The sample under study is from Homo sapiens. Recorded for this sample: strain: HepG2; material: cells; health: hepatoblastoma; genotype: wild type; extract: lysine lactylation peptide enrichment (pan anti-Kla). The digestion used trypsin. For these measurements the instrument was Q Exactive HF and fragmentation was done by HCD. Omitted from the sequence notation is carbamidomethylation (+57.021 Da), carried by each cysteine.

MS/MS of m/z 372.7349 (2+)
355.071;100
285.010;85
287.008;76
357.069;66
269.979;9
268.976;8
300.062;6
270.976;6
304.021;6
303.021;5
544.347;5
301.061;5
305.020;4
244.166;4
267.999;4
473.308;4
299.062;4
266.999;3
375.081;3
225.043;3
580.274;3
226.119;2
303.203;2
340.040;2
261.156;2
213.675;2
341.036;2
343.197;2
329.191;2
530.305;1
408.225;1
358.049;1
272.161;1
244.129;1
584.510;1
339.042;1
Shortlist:
1) K[Lactyl]AAVGVK | 40%
Precursor neutral mass: 743.455 Da
Assignments: 303.203: y3; 473.308: y5; 544.347: y6; 272.161: b2; 343.197: b3; 244.166: a2